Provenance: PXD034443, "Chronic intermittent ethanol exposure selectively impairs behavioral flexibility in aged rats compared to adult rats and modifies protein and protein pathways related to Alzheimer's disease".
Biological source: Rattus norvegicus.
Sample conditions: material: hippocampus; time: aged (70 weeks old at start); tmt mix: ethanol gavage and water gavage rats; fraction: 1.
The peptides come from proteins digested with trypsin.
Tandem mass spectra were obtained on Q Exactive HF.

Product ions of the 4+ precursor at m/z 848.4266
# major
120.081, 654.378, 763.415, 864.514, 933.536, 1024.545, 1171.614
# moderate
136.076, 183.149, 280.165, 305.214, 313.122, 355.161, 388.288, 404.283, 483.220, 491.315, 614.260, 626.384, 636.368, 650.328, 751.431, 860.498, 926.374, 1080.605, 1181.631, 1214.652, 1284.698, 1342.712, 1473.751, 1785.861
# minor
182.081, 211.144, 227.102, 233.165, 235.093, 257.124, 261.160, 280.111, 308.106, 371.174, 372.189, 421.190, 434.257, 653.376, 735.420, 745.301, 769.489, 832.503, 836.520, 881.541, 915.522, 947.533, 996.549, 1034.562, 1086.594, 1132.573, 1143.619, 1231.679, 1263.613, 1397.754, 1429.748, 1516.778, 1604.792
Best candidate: [TMTpro]-VSYPLC[Carbamidomethyl]FIFSSPLGC[Carbamidomethyl]K[TMTpro]PEQQMMY
Probability: 99%
PTMs: a TMTpro tag on the N-terminus, carbamidomethylation on C6, carbamidomethylation on C15 and a TMTpro tag on K16
Calculated monoisotopic mass: 3389.6818 Da
Bond coverage: 12 of 22
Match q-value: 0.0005
Protein's organism: Rattus norvegicus
Measured neutral mass: 3389.677 Da
Termini: one end was not made by the enzyme
Order not fixed by the main ion series: F9-S11, P12-K16, P17-M21
Identified fragments: y1 at 182.08; y2 at 313.12; y7 at 926.37; y12 at 1785.86; b1 at 404.28; b2 at 491.32; b3 at 654.38; b4 at 751.43; b5 at 864.51; b6 at 1024.55; b7 at 1171.61; b8 at 1284.70; b3-H2O at 636.37; a3 at 626.38; a5 at 836.52; a6 at 996.55; a7 at 1143.62; internal PL-CO at 183.15; internal PL at 211.14; internal PE at 227.10; internal FI-CO at 233.17; internal QQ at 257.12; internal FI at 261.16; internal C[Carbamidomethyl]F-CO at 280.11; internal C[Carbamidomethyl]F at 308.11; internal PEQ at 355.16; internal PLC[Carbamidomethyl] at 371.17; internal LC[Carbamidomethyl]F at 421.19; internal PEQQ at 483.22; internal PEQQM at 614.26; internal PEQQMM at 745.30; internal PLGC[Carbamidomethyl]K[TMTpro] at 860.50; F immonium at 120.08; Y immonium at 136.08; tag ion at 305.21